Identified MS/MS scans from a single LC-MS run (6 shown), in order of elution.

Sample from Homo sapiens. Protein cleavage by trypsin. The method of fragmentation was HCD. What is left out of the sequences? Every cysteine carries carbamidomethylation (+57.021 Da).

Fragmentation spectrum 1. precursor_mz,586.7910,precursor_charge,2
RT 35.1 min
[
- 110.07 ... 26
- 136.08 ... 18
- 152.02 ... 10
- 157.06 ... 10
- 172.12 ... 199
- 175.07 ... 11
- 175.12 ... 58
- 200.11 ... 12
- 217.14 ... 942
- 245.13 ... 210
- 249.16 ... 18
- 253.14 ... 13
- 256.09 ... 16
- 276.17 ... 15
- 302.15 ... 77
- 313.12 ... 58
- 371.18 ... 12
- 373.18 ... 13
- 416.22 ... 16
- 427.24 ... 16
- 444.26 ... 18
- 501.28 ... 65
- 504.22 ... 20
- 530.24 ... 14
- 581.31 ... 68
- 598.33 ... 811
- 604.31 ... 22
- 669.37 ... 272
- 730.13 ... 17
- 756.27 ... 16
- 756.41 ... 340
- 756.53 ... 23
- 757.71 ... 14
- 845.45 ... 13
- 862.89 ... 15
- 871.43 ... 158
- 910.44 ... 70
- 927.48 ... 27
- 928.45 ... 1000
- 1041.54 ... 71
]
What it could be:
* MLGN[Deamidated]SAPGPATR (near certain)
Mods: deamidation on N4
Calculated monoisotopic mass: 1171.5656 Da
Protein match: Cyclin-A2 (CCNA2, P20248)
Peak annotations:
175.12: y_1
217.14: a_2
245.13: b_2
276.17: y_2
302.15: b_3
373.18: int. LGN[Deamidated]S
427.24: y_4-NH3
444.26: y_4
501.28: y_5
504.22: b_5
581.31: y_6-NH3
598.33: y_6
669.37: y_7
756.41: y_8
871.43: y_9
910.44: y_10-H2O
928.45: y_10
1041.54: y_11

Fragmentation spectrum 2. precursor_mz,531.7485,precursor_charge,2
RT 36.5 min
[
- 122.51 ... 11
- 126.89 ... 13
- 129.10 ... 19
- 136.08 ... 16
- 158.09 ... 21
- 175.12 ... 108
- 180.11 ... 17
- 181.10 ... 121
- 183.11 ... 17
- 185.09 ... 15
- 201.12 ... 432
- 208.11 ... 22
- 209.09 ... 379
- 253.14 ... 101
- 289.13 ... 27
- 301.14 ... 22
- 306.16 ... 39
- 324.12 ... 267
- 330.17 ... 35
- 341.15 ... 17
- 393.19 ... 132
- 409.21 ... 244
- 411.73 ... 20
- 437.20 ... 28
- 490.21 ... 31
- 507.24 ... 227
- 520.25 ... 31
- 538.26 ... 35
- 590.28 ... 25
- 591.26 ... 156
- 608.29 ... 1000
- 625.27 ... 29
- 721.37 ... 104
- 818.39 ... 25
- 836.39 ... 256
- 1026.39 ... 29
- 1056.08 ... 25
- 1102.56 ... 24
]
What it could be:
* Q[Deamidated]PDITNSMR (near certain)
Mods: deamidation on Q1
Calculated monoisotopic mass: 1061.4812 Da
Protein match: Cyclin-A2 (CCNA2, P20248)
Peak annotations:
158.09: y_1-NH3
175.12: y_1
209.09: b_2-H2O
289.13: y_2-NH3
306.16: y_2
324.12: b_3-H2O
330.17: int. DIT
393.19: y_3
437.20: b_4-H2O
490.21: y_4-NH3
507.24: y_4
538.26: b_5-H2O
590.28: y_5-H2O
591.26: y_5-NH3
608.29: y_5
721.37: y_6
818.39: y_7-H2O
836.39: y_7

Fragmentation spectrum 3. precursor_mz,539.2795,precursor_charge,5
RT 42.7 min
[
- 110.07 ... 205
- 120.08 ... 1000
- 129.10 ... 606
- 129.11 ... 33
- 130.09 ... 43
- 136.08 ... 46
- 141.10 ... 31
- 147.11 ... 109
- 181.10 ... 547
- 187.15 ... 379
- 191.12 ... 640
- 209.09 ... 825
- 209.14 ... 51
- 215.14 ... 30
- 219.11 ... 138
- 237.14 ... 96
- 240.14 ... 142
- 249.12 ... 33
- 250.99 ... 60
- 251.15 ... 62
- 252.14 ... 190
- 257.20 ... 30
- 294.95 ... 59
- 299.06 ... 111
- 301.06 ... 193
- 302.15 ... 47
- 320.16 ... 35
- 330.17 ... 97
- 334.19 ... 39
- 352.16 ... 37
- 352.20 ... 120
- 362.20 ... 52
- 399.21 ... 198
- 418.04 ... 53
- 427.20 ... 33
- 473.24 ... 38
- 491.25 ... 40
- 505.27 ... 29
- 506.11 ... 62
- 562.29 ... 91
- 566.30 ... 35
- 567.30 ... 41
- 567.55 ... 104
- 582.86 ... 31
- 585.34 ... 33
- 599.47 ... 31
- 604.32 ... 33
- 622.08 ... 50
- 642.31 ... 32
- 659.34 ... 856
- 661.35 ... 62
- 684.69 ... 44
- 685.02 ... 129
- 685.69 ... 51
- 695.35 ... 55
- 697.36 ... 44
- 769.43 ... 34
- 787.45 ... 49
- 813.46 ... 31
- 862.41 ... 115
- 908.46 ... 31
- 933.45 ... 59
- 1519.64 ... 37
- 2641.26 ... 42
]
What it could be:
* [Gln->pyro-Glu]-QPAFTIHVDEAEKEAQKKPAESQK (very likely)
Mods: cyclisation to pyroglutamate on the N-terminus
Calculated monoisotopic mass: 2691.3504 Da
Protein match: Cyclin-A2 (CCNA2, P20248)
Peak annotations:
110.07: Imm-H
120.08: Imm-F
129.10: y_1-H2O
130.09: y_1-NH3
147.11: y_1
181.10: a_2
187.15: int. TI-CO
191.12: int. AF-CO
209.09: b_2
209.14: int. HV-CO
215.14: int. TI
219.11: int. AF
237.14: int. HV
249.12: int. FT
251.15: int. IH
252.14: a_3
257.20: int. KK
302.15: int. AFT-H2O
320.16: int. AFT
330.17: y_6++
334.19: int. TIH-H2O
352.16: int. HVD
352.20: int. TIH
362.20: y_3
399.21: a_4
427.20: b_4
473.24: y_4-H2O
491.25: y_4
562.29: y_5
642.31: y_6-NH3
659.34: y_6
769.43: y_7-H2O
908.46: y_16++

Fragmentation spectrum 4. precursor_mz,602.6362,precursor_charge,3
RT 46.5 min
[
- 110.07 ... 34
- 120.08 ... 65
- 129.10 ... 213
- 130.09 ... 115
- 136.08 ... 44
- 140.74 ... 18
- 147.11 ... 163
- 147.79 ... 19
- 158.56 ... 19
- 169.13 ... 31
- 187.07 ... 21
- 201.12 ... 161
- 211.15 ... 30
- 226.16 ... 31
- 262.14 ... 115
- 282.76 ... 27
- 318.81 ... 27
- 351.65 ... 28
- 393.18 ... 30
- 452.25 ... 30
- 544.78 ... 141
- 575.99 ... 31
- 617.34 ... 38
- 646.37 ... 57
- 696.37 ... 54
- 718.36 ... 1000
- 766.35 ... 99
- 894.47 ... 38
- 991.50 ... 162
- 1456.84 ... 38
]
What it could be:
* RLFGEDPPKEMLMDK (very likely)
Mods: none
Calculated monoisotopic mass: 1804.8852 Da
Protein match: Retinoblastoma-like protein 1 (RBL1, P28749)
Peak annotations:
120.08: Imm-F
129.10: y_1-H2O
130.09: y_1-NH3
147.11: y_1
187.07: int. GE
226.16: int. PK
262.14: y_2
393.18: y_3
452.25: int. PPKE
544.78: y_9++
718.36: b_6
766.35: y_6
991.50: y_8

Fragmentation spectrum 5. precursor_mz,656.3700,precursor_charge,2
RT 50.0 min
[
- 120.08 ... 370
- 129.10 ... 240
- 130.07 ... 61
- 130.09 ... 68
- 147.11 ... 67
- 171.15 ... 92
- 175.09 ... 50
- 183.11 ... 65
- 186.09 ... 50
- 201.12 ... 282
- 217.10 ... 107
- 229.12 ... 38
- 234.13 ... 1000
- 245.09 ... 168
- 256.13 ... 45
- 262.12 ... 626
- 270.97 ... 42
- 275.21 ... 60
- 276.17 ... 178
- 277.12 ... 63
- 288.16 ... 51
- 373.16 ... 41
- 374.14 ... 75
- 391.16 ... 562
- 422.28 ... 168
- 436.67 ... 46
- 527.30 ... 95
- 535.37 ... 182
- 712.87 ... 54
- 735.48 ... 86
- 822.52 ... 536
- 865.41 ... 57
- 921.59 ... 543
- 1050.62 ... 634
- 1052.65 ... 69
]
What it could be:
* NFEVSTVIFKK (near certain)
Mods: none
Calculated monoisotopic mass: 1310.7234 Da
Protein match: Retinoblastoma-like protein 1 (RBL1, P28749)
Peak annotations:
120.08: Imm-F
129.10: y_1-H2O
130.09: y_1-NH3
147.11: y_1
183.11: int. TV-H2O
201.12: int. TV
229.12: int. EV
234.13: a_2
245.09: b_2-NH3
262.12: b_2
275.21: y_2
276.17: int. FK
277.12: int. FE
288.16: int. VST
373.16: b_3-H2O
374.14: b_3-NH3
391.16: b_3
422.28: y_3
535.37: y_4
735.48: y_6
822.52: y_7
921.59: y_8
1050.62: y_9

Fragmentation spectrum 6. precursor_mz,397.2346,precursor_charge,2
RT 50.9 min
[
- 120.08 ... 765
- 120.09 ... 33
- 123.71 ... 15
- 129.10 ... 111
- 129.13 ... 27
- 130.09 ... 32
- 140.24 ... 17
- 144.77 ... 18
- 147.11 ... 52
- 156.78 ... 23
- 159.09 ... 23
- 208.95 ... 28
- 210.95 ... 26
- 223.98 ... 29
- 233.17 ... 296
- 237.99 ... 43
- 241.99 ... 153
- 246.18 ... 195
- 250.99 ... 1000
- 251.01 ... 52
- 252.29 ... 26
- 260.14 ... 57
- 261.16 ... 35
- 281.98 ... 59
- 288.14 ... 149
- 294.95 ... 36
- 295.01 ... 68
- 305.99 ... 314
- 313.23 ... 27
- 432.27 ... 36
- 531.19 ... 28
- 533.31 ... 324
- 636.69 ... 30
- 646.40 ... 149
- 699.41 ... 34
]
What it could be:
* FLTWVK (near certain)
Mods: none
Calculated monoisotopic mass: 792.4534 Da
Protein match: DNA helicase B (HELB, Q8NG08)
Peak annotations:
120.08: Imm-F
129.10: y_1-H2O
130.09: y_1-NH3
147.11: y_1
159.09: Imm-W
233.17: a_2
246.18: y_2
260.14: int. TW-CO
261.16: b_2
288.14: int. TW
432.27: y_3
533.31: y_4
646.40: y_5